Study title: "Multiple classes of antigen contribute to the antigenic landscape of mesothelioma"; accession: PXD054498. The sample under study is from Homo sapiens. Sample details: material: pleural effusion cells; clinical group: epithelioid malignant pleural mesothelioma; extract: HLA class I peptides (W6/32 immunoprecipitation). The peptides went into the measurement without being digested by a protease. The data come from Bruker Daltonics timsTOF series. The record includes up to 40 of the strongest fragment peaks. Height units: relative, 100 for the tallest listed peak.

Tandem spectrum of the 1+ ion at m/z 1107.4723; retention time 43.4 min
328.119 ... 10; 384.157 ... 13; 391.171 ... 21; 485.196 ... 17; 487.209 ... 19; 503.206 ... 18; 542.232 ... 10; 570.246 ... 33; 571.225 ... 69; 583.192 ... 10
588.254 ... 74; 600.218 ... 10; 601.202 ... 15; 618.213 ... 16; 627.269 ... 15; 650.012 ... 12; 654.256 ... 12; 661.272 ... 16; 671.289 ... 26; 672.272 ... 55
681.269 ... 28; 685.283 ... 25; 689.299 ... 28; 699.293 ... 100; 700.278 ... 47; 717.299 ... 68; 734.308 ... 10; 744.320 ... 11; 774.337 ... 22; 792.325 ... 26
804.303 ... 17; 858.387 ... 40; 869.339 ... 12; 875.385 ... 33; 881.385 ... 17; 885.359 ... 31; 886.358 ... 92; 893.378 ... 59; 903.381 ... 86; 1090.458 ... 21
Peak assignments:
391.171	y2
792.325	y6
893.378	y7
487.209	b5
588.254	b6
717.299	b7
903.381	b8
774.337	y6-H2O
875.385	y7-H2O
570.246	b6-H2O
571.225	b6-NH3
699.293	b7-H2O
700.278	b7-NH3
885.359	b8-H2O
886.358	b8-NH3
689.299	a7
1090.458	p-NH3
Leading candidate: DVTGNTEWW
Match confidence: 99%
PTMs: none | Formula: C50H66N12O17 | Calculated monoisotopic mass: 1106.4669 Da | Precursor mass error: -1.7 ppm | Matched intensity: 67% | Protein match: Dynamin-binding protein (DNMBP, Q6XZF7) | Taxon: Homo sapiens | Observed mass: 1106.465 Da